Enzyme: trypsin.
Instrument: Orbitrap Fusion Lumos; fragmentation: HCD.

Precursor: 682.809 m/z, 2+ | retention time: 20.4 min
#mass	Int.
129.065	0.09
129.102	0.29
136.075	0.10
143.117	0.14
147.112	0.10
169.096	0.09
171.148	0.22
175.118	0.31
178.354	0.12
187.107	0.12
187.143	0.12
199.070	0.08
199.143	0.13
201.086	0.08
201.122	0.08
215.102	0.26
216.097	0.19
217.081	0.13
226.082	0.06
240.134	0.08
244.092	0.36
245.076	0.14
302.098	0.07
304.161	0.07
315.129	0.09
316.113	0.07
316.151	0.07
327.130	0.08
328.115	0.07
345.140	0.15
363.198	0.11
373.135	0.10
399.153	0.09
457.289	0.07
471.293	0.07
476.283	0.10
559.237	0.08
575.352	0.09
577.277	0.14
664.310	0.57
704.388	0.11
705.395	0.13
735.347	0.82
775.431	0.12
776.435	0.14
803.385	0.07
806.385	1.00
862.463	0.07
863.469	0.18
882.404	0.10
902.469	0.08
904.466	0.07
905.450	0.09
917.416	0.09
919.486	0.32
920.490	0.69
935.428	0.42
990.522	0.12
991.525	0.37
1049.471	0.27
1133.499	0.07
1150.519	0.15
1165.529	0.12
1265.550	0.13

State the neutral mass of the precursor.
The expression (m/z − 1.00728) × 2 evaluates to 1363.603 Da.

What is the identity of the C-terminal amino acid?
Arginine, symbol R.

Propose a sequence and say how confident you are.
VDTNEAASC[Carbamidomethyl]LER [very high]

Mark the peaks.
y7 at 806.385 | y6 at 735.347 | y5 at 664.310 | y8 at 935.428 | internal NE at 244.092 | y1 at 175.118 | y9 at 1049.471 | b2 at 215.102 | internal TN at 216.097 | y10 at 1150.519 | internal TNE at 345.140 | y4 at 577.277 | internal DT at 217.081 | y11 at 1265.550 | a2 at 187.107 | internal NEA at 315.129 | y8-H2O at 917.416 | internal EA at 201.086 | internal DT-H2O at 199.070 | internal TNE-H2O at 327.130 | b5 at 559.237 | b3 at 316.151 | y10-NH3 at 1133.499 | y2 at 304.161 | internal NE-H2O at 226.082

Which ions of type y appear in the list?
y1, y2, y4, y5, y6, y7, y8, y9, y10 and y11.

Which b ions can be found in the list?
b2, b3 and b5.

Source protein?
Alpha-soluble NSF attachment protein 2 (ASNAP2, Q9SPE6), residues 86 to 97 (shared; other genes: 2).

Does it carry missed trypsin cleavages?
Count: 0.